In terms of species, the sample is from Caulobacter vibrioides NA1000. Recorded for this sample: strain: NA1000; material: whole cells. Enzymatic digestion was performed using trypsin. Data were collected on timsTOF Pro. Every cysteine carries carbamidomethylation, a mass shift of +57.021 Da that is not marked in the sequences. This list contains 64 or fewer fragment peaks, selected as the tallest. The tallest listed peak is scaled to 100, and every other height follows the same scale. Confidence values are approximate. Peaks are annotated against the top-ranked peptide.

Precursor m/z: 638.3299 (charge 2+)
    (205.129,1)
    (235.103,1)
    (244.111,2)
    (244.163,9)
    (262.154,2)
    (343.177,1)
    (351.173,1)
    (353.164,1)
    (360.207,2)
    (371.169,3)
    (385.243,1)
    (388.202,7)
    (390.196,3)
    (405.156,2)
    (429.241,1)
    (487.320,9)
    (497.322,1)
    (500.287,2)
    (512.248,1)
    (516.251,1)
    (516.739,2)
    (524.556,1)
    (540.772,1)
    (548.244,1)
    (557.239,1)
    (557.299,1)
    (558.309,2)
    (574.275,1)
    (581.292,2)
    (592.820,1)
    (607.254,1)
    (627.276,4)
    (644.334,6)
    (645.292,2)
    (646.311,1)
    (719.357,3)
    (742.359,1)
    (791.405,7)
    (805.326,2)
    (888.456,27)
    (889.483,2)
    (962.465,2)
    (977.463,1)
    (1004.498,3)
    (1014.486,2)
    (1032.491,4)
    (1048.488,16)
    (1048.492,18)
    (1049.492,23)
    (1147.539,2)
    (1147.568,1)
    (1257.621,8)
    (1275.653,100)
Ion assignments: 244.163 y2; 429.241 y4; 500.287 y5; 557.299 y6; 644.334 y7; 791.405 y8; 888.456 y9; 1048.488 y10; 1147.568 y11; 574.275 y11²⁺; 388.202 b3; 719.357 b6; 1032.491 b10; 371.169 b3-NH3; 351.173 b6-H2O²⁺; 1014.486 b10-H2O; 360.207 a3; 1004.498 a10; 1275.653 prec; 405.156 CPF internal
Candidates, best first:
1. KVCPFSGANAPK, 99%
PTMs: only the fixed ones; Share of listed intensity explained: 66%; Protein match: Small ribosomal subunit protein bS18 (rpsR, B8GVN5); Residues: 28-39; Organism: Caulobacter vibrioides; Precursor neutral mass: 1274.645 Da; Residues the ladder does not order: N9-A10, P11-K12